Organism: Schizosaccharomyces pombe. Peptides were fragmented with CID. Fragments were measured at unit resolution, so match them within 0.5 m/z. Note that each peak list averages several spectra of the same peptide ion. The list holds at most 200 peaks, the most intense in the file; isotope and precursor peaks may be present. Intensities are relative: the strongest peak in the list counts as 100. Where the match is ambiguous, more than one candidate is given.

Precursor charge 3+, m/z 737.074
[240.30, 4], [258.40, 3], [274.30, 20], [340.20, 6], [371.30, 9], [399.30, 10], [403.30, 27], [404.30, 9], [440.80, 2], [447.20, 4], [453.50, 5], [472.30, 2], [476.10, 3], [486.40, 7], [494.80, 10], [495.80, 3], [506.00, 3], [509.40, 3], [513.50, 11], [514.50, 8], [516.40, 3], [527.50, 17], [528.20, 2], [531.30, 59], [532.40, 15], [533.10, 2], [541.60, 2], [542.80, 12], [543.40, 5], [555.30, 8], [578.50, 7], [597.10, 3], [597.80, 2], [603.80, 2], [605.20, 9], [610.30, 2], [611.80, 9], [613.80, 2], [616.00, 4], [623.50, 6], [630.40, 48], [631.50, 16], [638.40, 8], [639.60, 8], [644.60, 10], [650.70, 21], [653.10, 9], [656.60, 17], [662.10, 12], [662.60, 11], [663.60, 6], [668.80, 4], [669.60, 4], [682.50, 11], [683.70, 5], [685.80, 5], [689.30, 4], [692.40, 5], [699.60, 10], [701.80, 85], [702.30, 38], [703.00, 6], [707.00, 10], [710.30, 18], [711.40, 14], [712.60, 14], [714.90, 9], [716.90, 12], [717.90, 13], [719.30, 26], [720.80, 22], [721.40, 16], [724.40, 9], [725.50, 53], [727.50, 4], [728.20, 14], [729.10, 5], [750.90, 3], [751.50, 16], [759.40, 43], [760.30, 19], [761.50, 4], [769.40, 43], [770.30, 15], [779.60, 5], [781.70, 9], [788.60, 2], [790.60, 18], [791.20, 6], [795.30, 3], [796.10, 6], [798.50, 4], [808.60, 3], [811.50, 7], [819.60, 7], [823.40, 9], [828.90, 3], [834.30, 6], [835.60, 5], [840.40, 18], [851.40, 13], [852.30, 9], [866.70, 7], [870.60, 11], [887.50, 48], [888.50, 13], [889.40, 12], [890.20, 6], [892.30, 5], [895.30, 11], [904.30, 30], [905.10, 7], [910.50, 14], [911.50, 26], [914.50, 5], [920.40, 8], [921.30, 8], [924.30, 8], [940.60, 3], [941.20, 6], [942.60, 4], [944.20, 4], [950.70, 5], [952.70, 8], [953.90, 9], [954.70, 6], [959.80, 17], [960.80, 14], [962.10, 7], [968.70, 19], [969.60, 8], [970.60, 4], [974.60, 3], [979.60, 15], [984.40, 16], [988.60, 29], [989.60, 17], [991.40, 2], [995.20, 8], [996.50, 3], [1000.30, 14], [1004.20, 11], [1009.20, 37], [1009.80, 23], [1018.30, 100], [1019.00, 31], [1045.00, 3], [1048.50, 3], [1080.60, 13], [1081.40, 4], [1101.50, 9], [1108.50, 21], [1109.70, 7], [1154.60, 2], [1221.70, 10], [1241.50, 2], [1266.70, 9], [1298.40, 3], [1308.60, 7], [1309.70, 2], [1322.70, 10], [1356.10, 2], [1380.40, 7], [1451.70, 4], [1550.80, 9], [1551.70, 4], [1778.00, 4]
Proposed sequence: IEKPSTLPLELTQEVQEVR (confidence 99%)
Molecular formula: C97H165N25O33
Matched intensity: 42%
Backbone bonds with an ion: 14 of 18
Protein: Pre-mRNA-splicing factor brr2 (brr2, Q9UT24)
Location: 76-94
Species: Schizosaccharomyces pombe
Ions assigned:
1018.30 b18++
531.30 y4+
630.40 y5+
887.50 y7+
769.40 b7+
759.40 y6+
1009.20 b18-H2O++
904.30 b16++
988.60 y8+
403.30 y3+
720.80 y12++
274.30 y2+
760.30 y6+ 13C
968.70 b17++
790.60 b14++
989.60 y8+ 13C
631.50 y5+ 13C
984.40 y17++
751.50 b7-H2O+
979.60 b9+
770.30 b7+ 13C
532.40 y4+ 13C
888.50 y7+ 13C
662.10 b12++
716.90 b13-H2O++
1322.70 b12+
1221.70 b11+
699.60 y18+++
494.80 y8++
404.30 y3+ 13C
653.10 b12-H2O++
781.70 b14-H2O++
1101.50 y9+
371.30 b3+
555.30 b5+ or b10++
638.40 b6-H2O+
616.00 y10++